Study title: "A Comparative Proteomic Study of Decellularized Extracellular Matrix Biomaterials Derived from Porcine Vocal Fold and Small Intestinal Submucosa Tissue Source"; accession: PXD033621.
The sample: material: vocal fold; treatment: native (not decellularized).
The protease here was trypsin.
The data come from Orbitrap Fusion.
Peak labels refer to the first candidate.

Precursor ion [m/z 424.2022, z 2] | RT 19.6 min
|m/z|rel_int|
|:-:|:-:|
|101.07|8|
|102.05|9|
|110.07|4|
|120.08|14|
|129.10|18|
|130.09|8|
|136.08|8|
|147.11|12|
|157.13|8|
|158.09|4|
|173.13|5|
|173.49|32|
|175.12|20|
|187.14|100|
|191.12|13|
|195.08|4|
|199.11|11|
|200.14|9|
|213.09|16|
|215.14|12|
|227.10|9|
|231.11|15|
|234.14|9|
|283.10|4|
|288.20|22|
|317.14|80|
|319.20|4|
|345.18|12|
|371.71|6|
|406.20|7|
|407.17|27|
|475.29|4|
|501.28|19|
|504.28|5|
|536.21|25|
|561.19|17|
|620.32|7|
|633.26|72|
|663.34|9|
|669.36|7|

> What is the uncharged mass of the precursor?
A neutral mass of 846.390 Da follows from (m/z − 1.00728) × 2.

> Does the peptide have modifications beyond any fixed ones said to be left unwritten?
Affirmative: carboxymethylation on C6.

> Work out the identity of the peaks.
175.12	y1 +R
407.17	y3 +AC[Carboxymethyl]
536.21	y4 +E
633.26	y5 +P
317.14	y5 2+
215.14	b2 +TI
158.09	y1-NH3
187.14	a2
199.11	internal-PE-CO
227.10	internal-PE
102.05	Imm-E

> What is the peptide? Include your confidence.
TIPEAC[Carboxymethyl]R
P(correct): 0.95